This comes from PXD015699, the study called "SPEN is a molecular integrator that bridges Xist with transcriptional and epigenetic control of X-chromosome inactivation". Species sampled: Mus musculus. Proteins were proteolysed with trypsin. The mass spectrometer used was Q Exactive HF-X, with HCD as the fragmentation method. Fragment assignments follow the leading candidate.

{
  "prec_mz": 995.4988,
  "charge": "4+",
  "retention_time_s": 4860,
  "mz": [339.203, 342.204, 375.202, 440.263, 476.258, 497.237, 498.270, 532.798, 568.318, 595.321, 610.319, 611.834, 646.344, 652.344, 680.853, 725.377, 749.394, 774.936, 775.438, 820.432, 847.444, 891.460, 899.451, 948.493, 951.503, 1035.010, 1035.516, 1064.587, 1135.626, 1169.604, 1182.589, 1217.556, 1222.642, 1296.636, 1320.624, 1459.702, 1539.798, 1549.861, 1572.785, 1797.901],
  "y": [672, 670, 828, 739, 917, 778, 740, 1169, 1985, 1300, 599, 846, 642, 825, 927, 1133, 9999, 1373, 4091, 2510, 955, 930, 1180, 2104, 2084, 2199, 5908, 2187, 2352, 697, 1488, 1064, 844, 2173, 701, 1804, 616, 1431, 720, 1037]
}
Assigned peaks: y4 = 498.270, y5 +P = 595.321, y6 +G = 652.344, y7 +P = 749.394, y7²⁺ = 375.202, y8 +A = 820.432, y9 +A = 891.460, y10 +G = 948.493, y11 +S = 1035.516, y12 +F = 1182.589, y13 +N = 1296.636, y14 +Y = 1459.702, y15 +L = 1572.785, y17 +PQ = 1797.901, y17²⁺ = 899.451, y20²⁺ +PSS = 1035.010, b8 = 951.503, b8²⁺ = 476.258, b9 +L = 1064.587, b9²⁺ = 532.798, b10 +A = 1135.626, b10²⁺ = 568.318, b11²⁺ +S = 611.834, b12-H2O²⁺ = 646.344, b14-H2O²⁺ = 725.377, PQL internal = 339.203, PSSPQ internal = 497.237, PSSPQL internal = 610.319
Peptide call: HLPTQFNLLASSSAATAAEPSSPQLYNFSGAAPGPPPER
Posterior probability: 0.90
Chemical formula: C177H268N48O57
Calculated monoisotopic mass: 3977.9548 Da
Intensity explained: 78%
Bond coverage: 18 of 38
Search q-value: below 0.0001
Protein match: Proline-rich protein 12 (Prr12, E9PYL2)
Protein positions: 240-278
Neutral mass: 3977.966 Da
Order not shown by the fragments: H1-L8, S12-E19, P20-S22, P23-Q24, P36-R39